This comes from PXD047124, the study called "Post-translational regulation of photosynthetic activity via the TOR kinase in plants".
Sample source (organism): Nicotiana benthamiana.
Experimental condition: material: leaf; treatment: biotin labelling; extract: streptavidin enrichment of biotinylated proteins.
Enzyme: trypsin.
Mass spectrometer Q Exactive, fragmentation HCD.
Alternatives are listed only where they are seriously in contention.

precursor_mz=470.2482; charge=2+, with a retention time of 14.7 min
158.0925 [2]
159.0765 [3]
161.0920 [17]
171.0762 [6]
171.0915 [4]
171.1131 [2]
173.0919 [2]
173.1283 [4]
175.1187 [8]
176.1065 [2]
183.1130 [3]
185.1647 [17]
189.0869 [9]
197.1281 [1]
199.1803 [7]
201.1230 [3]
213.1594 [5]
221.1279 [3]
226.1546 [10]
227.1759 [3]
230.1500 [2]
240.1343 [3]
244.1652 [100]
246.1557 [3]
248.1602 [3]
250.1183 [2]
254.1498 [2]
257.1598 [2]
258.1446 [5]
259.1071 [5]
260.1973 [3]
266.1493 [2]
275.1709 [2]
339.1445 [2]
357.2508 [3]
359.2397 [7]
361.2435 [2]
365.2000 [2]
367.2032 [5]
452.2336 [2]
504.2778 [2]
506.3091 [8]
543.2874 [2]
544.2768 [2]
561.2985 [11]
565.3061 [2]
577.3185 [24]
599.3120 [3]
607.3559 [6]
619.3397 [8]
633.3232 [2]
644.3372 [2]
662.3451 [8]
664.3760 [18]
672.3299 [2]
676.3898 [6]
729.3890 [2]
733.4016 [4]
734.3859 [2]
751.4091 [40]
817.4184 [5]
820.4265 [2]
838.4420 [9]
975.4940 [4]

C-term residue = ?
Arginine, i.e. R.

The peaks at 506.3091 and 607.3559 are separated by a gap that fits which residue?
The match is threonine (T): gap 101.0468, residue mass 101.0477.

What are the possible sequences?
#1 TSSGTFLAR (confidence 0.99)

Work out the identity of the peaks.
| m/z | ion |
|---|---|
| 158.0925 | y1-NH3+ |
| 161.0920 | a2+ |
| 171.0762 | b2-H2O+ |
| 175.1187 | y1+ |
| 189.0869 | b2+ |
| 246.1557 | y2+ |
| 359.2397 | y3+ |
| 367.2032 | y7-H2O++ |
| 506.3091 | y4+ |
| 607.3559 | y5+ |
| 664.3760 | y6+ |
| 733.4016 | y7-H2O+ |
| 734.3859 | y7-NH3+ |
| 751.4091 | y7+ |
| 820.4265 | y8-H2O+ |
| 838.4420 | y8+ |

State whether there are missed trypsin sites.
The peptide contains none.

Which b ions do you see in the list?
b2.

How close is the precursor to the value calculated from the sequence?
Calculated m/z: 470.2483; error: -0.3 ppm.